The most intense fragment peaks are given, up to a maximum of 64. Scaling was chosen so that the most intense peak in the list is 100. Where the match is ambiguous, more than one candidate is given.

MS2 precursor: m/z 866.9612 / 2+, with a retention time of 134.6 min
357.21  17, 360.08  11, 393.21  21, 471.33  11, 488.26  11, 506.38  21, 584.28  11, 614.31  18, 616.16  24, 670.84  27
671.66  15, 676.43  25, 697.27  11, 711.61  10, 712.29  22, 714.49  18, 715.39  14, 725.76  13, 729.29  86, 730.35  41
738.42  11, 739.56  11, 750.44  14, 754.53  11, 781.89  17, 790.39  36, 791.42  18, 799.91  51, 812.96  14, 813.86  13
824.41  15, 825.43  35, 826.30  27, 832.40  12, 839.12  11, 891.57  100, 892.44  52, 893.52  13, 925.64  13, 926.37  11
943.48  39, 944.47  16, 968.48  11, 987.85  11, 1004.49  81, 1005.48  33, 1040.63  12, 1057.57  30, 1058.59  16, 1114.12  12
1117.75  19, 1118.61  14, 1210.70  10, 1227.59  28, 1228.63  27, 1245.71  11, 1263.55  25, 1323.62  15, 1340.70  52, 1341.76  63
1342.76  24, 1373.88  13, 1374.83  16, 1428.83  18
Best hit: DMIQQLLTNGLISSTV
Conf.: near certain, 99%
Calculated mass: 1731.9077 Da
Intensity explained: 63%
Bond coverage: 9 of 15
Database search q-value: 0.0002
Order not shown by the fragments: D1-I3, G10-L11, S13-V16
Fragment matches: 360.08: b3; 393.21: y4; 471.33: b4-NH3; 488.26: b4; 506.38: y5; 616.16: b5; 676.43: y7; 712.29: b6-NH3; 729.29: b6; 730.35: b6 iso1; 790.39: y8; 791.42: y8 iso1; 824.41: b7-H2O; 825.43: b7-NH3; 891.57: y9; 892.44: y9 iso1; 926.37: b8-NH3; 943.48: b8; 944.47: b8 iso1; 1004.49: y10; 1005.48: y10 iso1; 1057.57: b9; 1058.59: b9 iso1; 1117.75: y11; 1118.61: y11 iso1; 1210.70: b11-NH3; 1227.59: b11; 1228.63: b11 iso1; 1245.71: y12; 1323.62: b12-NH3; 1340.70: b12; 1373.88: y13

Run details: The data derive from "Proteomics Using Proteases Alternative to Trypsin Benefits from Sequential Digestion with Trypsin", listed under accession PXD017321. The sample derives from Schizosaccharomyces pombe OY26. The study compares proteases alternative to trypsin (elastase, AspN, GluC, chymotrypsin, proteinase K), alone or in sequential digestion with trypsin, for protein identification and sequence coverage in fission yeast whole cell lysates. The runs deposited here are replicate digests of one lysate with AspN or GluC. The sample: strain: oy26; material: whole cell lysate; extract: in-gel digest with AspN. Digestion of the proteins employed Asp-N. Tandem mass spectra were obtained on LTQ Orbitrap Elite by means of CID fragmentation. MS2 resolution: low (0.5 m/z tolerance).